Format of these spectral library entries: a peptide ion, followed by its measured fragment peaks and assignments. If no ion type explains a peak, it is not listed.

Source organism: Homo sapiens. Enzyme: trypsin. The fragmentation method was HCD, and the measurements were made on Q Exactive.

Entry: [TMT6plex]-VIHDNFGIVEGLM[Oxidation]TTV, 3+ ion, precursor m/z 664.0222
• 120.081=3 [imm(F)]
• 175.108=5 [int. TT-CO]
• 185.092=7 [int. TT-H2O]
• 201.124=4 [y2-H2O]
• 203.103=5 [int. TT]
• 219.134=7 [y2]
• 229.118=3 [int. VE]
• 230.170=7 [cleaved tag]
• 231.080=7 [int. M[Oxidation]T-H2O]
• 249.090=3 [int. M[Oxidation]T]
• 286.140=7 [int. VEG]
• 290.195=8 [b3 2+]
• 329.239=9 [b1]
• 347.708=16 [b4 2+]
• 395.724=4 [b5-H2O 2+]
• 404.729=30 [b5 2+]
• 442.323=19 [b2]
• 478.264=16 [b6 2+]
• 497.769=5 [b7-H2O 2+]
• 498.262=12 [b7-NH3 2+]
• 506.774=100 [b7 2+]
• 563.316=30 [b8 2+]
• 579.382=7 [b3]
• 612.851=8 [b9 2+]
• 677.373=3 [b10 2+]
• 694.409=8 [b4]
• 705.883=8 [b11 2+]
• 808.452=5 [b5]
• 955.521=4 [b6]
• 1012.542=10 [b7]
• 1097.632=3 [a8]
• 1125.627=7 [b8]
Estimated probability: 0.99

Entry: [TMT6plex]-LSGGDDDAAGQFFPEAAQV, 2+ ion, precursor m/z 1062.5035
• 120.081=21 [imm(F)]
• 228.134=51 [y2-H2O]
• 229.118=26 [y2-NH3]
• 230.170=93 [cleaved tag]
• 298.139=92 [int. PEA]
• 343.254=25 [b1]
• 369.176=43 [int. PEAA]
• 445.208=23 [int. FPEA]
• 487.306=31 [b3]
• 614.314=27 [y6]
• 659.356=31 [b5]
• 774.382=35 [b6]
• 889.410=100 [b7]
• 960.447=59 [b8]
• 1031.483=43 [b9]
• 1088.506=34 [b10]
• 1216.562=67 [b11]
• 1335.639=24 [a12]
• 1363.631=39 [b12]
• 1510.703=23 [b13]
Estimated probability: 0.99

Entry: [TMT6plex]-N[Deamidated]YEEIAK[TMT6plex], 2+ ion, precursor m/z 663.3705
• 136.075=11 [imm(Y)]
• 230.170=100 [cleaved tag]
• 345.197=26 [b1]
• 376.275=49 [y1]
• 447.312=19 [y2]
• 480.265=8 [a2]
• 508.260=4 [b2]
• 560.396=13 [y3]
• 609.305=4 [a3]
• 637.304=15 [b3]
• 738.351=12 [a4]
• 766.344=32 [b4]
• 851.435=4 [a5]
• 879.432=15 [b5]
• 950.461=8 [b6]
• 981.541=10 [y6]
Estimated probability: 0.99

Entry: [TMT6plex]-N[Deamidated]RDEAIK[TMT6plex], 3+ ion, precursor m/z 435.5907
• 230.170=100 [cleaved tag]
• 308.666=25 [b3 2+]
• 345.197=37 [b1]
• 373.187=22 [b4 2+]
• 376.276=97 [y1]
• 480.788=30 [y6 2+]
• 489.359=35 [y2]
• 560.397=19 [y3]
• 599.299=22 [b3-NH3]
• 728.341=18 [b4-NH3]
• 799.375=13 [b5-NH3]
Estimated probability: 0.99

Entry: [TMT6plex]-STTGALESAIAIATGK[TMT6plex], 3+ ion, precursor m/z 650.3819
• 157.134=13 [int. AL-CO]
• 185.128=12 [int. AL]
• 230.170=92 [cleaved tag]
• 376.276=54 [y1]
• 433.298=77 [y2]
• 534.346=56 [y3]
• 576.318=18 [b4]
• 605.383=58 [y4]
• 647.357=100 [b5]
• 718.467=28 [y5]
• 760.441=53 [b6]
• 789.504=13 [y6]
• 889.483=16 [b7]
• 958.505=23 [b8-H2O]
• 976.515=15 [b8]
• 1029.542=15 [b9-H2O]
• 1047.553=35 [b9]
Estimated probability: 0.99

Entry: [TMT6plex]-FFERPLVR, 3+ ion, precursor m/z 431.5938
• 120.081=70 [imm(F)]
• 158.092=15 [y1-NH3]
• 175.119=81 [y1]
• 183.149=22 [int. PL-CO]
• 211.144=22 [int. PL]
• 230.170=84 [cleaved tag]
• 242.665=13 [y4 2+]
• 257.161=12 [y2-NH3]
• 274.187=13 [y2]
• 320.716=16 [y5 2+]
• 349.243=14 [a1]
• 377.238=56 [b1]
• 387.271=22 [y3]
• 405.228=24 [b4 2+]
• 458.771=12 [y7 2+]
• 467.298=15 [y4-NH3]
• 484.324=100 [y4]
• 510.298=14 [b6 2+]
• 524.306=45 [b2]
• 623.399=14 [y5-NH3]
• 625.353=12 [a3]
• 653.349=19 [b3]
• 792.423=16 [b4-NH3]
• 899.508=19 [y7-NH3]
Estimated probability: 0.99